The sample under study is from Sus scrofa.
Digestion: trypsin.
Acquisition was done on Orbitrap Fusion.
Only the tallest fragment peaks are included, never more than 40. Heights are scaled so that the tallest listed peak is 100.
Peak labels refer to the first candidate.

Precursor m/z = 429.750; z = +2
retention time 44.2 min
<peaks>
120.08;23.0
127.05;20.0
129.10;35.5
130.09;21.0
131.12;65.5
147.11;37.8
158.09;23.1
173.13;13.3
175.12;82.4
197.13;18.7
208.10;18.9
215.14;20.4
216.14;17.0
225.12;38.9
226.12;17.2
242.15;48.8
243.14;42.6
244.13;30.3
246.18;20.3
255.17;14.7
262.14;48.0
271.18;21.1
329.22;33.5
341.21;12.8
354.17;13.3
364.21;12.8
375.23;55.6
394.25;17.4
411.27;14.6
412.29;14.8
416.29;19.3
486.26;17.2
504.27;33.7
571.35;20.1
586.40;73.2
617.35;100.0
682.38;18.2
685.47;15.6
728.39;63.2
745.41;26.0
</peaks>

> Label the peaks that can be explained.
{"y5": 617.35, "y6-NH3": 728.39, "y3": 375.23, "b2": 242.15, "y2": 262.14, "int LE": 243.14, "b2-NH3": 225.12, "y1": 147.11, "y1-H2O": 129.10, "y4": 504.27, "y2-H2O": 244.13, "y6": 745.41, "y1-NH3": 130.09, "int LE-CO": 215.14, "y4-H2O": 486.26, "y6-H2O++": 364.21}

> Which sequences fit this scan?
LQLELS[Formyl]K [0.90]

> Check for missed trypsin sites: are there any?
No, none.

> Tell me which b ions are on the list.
b2.

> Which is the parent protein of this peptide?
Prelamin-A/C (LMNA, Q3ZD69), residues 102 to 108; number of other genes with the same peptide: 30.